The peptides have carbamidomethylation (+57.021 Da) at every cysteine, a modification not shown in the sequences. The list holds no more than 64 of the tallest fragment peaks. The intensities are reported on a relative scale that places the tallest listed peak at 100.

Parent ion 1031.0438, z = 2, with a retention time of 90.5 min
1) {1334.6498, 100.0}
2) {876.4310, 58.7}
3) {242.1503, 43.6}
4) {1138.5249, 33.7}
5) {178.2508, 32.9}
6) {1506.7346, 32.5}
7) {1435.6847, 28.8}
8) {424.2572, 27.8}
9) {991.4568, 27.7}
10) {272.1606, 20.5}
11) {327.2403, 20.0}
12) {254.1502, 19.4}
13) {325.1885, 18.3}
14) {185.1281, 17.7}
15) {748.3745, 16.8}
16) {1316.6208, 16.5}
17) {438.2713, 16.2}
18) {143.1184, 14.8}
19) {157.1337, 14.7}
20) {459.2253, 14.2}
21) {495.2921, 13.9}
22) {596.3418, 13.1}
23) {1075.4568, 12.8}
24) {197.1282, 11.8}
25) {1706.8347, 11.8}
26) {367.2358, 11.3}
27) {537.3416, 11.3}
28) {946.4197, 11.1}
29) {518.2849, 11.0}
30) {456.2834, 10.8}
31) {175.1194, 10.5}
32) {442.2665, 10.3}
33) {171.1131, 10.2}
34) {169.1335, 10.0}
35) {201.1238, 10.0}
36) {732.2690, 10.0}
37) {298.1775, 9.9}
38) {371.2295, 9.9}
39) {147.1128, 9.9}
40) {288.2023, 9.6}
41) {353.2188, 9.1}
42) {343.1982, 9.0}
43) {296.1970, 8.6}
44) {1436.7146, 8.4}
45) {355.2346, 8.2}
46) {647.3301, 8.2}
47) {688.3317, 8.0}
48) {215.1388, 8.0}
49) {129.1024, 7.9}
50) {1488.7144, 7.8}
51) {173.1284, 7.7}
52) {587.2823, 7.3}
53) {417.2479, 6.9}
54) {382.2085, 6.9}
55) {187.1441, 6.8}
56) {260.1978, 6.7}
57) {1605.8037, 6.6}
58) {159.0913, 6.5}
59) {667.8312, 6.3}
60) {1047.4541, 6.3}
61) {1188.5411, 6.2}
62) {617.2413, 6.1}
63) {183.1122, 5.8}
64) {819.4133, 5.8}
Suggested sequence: ALGITVATPVFDGATEEEIK
Posterior probability: 99%
PTMs: none
Formula: C92H149N21O32
Monoisotopic mass: 2060.0678 Da
Share of listed intensity explained: 71%
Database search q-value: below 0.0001
Neutral mass: 2060.073 Da
Peak annotations: 1334.6498 is y12 | 876.4310 is y8 | 242.1503 is b3 | 1138.5249 is y10 | 1506.7346 is y14 | 1435.6847 is y13 | 991.4568 is y9 | 272.1606 is internal-GIT | 327.2403 is a4 | 254.1502 is internal-GIT-H2O | 185.1281 is b2 | 748.3745 is y6 | 438.2713 is b5-H2O | 143.1184 is internal-LG-CO | 157.1337 is a2 | 459.2253 is internal-PVFD | 197.1282 is internal-PV | 1706.8347 is y16 | 537.3416 is b6-H2O | 518.2849 is y4 | 456.2834 is b5 | 171.1131 is internal-LG | 169.1335 is internal-PV-CO | 201.1238 is internal-TV | 298.1775 is internal-TPV | 371.2295 is y3-H2O | 147.1128 is y1 | 355.2346 is b4 | 647.3301 is y5 | 215.1388 is internal-IT | 129.1024 is y1-H2O | 1488.7144 is y14-H2O | 173.1284 is internal-TV-CO | 587.2823 is internal-PVFDGA | 187.1441 is internal-IT-CO | 260.1978 is y2 | 1605.8037 is y15 | 667.8312 is y12^2+ | 183.1122 is internal-TV-H2O | 819.4133 is y7

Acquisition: Source organism: Moorella thermoacetica ATCC 39073. Recorded for this sample: strain: ATCC 39073. Proteins were proteolysed with trypsin. Instrument used: Orbitrap Fusion Lumos. Fragmentation used: HCD.